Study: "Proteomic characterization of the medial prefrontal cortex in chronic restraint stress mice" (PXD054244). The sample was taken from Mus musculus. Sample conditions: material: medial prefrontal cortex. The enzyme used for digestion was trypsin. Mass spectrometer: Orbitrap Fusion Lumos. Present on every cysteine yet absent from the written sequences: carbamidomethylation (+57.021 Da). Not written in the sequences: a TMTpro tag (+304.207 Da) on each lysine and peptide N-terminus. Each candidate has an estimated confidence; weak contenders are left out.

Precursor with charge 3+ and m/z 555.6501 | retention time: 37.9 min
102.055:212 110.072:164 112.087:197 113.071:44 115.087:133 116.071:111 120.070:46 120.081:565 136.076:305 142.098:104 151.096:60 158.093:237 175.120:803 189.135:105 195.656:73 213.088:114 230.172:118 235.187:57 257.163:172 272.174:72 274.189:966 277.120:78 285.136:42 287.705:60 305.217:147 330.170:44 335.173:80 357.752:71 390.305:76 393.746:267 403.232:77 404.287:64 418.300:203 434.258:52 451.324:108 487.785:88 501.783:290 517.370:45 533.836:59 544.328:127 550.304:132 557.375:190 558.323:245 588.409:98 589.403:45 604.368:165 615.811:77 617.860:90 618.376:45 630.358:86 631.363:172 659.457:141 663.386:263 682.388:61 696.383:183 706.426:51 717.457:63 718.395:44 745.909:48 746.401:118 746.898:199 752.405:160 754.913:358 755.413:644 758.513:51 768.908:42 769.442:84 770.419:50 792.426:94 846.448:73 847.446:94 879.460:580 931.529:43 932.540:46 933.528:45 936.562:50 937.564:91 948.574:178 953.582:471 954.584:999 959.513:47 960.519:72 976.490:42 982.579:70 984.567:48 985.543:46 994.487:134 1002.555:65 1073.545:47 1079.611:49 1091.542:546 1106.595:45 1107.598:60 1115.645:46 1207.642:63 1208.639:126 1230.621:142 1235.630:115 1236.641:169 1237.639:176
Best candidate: IRPDSELFEVR
Confidence: firm
Lower-ranked matches: none close
Modifications: only the fixed ones
Molecular formula: C68[13C]7H122N18[15N]2O22
Error: +4.0 ppm
Bond coverage: 10 of 10
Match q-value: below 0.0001
Source protein: Golgin subfamily A member 1 (Golga1, Q9CW79)
Neutral mass: 1663.928 Da
Stretches of unproven order: none
Matched peaks: imm. E 102.06, imm. R-NH3 112.09, imm. F 120.08, y1-NH3 158.09, y1 175.12, internal PD 213.09, y2-NH3 257.16, y2 274.19, internal FE 277.12, b2++ 287.71, cleaved tag 305.22, internal SEL 330.17, a1 390.31, b4++ 393.75, y3 403.23, b1 418.30, b6++ 501.78, y4 550.30, b2-NH3 557.38, b7++ 558.32, y10-NH3++ 615.81, y5 663.39, b9++ 696.38, b10++ 745.91, y6 792.43, y7 879.46, y8 994.49, b6 1002.56, y9 1091.54, b7 1115.65, y10-NH3 1230.62